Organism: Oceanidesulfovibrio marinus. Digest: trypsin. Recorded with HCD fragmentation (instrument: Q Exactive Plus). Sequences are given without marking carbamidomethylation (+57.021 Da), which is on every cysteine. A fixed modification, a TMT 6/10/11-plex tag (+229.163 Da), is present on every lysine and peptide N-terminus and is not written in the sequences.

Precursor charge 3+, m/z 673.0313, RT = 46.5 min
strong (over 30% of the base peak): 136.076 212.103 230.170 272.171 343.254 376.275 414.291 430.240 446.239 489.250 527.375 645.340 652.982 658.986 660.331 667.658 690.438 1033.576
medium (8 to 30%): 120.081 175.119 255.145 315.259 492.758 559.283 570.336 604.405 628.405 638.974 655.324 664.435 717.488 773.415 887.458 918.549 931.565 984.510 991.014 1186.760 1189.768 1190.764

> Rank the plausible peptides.
ALIYLDDPNITESAPR
Match confidence: confident, 98%

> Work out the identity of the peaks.
136.076	immonium Y
175.119	y1
212.103	internal-PN
230.170	tag ion
255.145	y2-NH3
272.171	y2
414.291	b2
430.240	y4
492.758	y9++
527.375	b3
559.283	y5
655.324	y12-H2O++
660.331	y6
690.438	b4
773.415	y7
887.458	y8
918.549	b6
984.510	y9
1033.576	b7

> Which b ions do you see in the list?
b2, b3, b4, b6 and b7.

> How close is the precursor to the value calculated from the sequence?
Theoretical m/z 673.0316; mass error -0.5 ppm.